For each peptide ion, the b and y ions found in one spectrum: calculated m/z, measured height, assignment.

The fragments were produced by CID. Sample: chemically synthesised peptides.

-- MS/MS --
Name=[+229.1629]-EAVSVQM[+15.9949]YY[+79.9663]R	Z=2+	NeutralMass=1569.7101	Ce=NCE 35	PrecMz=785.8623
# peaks
359.21  53 = b1;
418.15  10 = y2;
430.25  60 = b2;
478.19  2 = y6++;
521.71  2 = y7++;
529.32  100 = b3;
581.21  17 = y3;
606.76  1 = y9++;
616.35  38 = b4;
715.42  66 = b5;
728.25  31 = y4;
843.48  54 = b6;
856.31  7 = y5;
955.37  14 = y6;
990.51  19 = b7;
1042.41  77 = y7;
1141.47  21 = y8;
1153.58  12 = b8;
1212.51  33 = y9;
1396.61  13 = b9

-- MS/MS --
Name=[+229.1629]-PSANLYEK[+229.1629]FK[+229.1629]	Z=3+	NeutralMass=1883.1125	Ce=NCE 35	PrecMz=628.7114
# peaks
188.64  6 = y1++;
376.28  46 = y1;
414.26  14 = b2;
440.80  100 = y3++;
485.29  13 = b3;
505.33  33 = y4++;
523.34  53 = y2;
586.86  49 = y5++;
599.34  35 = b4;
643.40  17 = y6++;
681.40  59 = b8++;
700.42  37 = y7++;
712.42  31 = b5;
735.94  26 = y8++;
754.93  29 = b9++;
779.46  41 = y9++;
875.48  20 = b6;
880.60  20 = y3;
1004.53  34 = b7;
1009.64  17 = y4;
1172.71  12 = y5;
1285.79  3 = y6;
1399.83  2 = y7;
1557.90  3 = y9

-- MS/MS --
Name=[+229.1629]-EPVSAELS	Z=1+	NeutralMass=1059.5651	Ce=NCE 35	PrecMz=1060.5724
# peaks
359.21  19 = b1;
456.27  6 = b2;
555.33  17 = b3;
642.37  18 = b4;
702.37  18 = y7;
713.40  23 = b5;
842.45  96 = b6;
955.53  100 = b7

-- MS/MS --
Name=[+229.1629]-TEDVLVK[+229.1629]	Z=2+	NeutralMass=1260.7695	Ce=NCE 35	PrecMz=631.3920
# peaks
331.22  8 = b1;
376.28  40 = y1;
460.26  16 = b2;
475.34  23 = y2;
575.29  100 = b3;
588.43  27 = y3;
674.36  23 = b4;
687.50  83 = y4;
787.44  31 = b5;
802.52  19 = y5;
886.51  26 = b6;
931.57  11 = y6

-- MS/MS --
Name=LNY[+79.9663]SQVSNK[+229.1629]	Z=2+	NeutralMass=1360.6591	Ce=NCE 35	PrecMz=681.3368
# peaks
228.13  3 = b2;
376.28  25 = y1;
446.26  2 = y6++;
471.16  20 = b3;
490.32  22 = y2;
558.20  14 = b4;
567.77  12 = y7++;
577.35  100 = y3;
624.79  11 = y8++;
676.42  17 = y4;
686.25  2 = b5;
785.32  36 = b6;
804.48  10 = y5;
872.35  7 = b7;
891.51  21 = y6;
986.40  9 = b8;
1134.54  7 = y7

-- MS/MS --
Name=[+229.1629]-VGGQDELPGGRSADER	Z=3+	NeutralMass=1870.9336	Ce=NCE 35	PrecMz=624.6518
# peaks
304.16  49 = y2;
329.24  2 = b1;
386.26  1 = b2;
443.28  2 = b3;
472.73  4 = y9++;
529.27  43 = y10++;
571.34  3 = b4;
577.26  2 = y5;
593.79  31 = y11++;
648.35  3 = b11++;
686.37  29 = b5;
727.38  1 = b13++;
743.85  2 = y14++;
772.36  5 = y15++;
784.90  100 = b14++;
815.41  23 = b6;
849.42  35 = b15++;
928.49  9 = b7

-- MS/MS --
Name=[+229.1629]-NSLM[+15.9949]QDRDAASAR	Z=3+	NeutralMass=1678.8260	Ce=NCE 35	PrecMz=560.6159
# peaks
373.70  100 = y7++;
475.26  50 = y5;
603.29  50 = b8++;
717.85  25 = b11++;
753.36  50 = b12++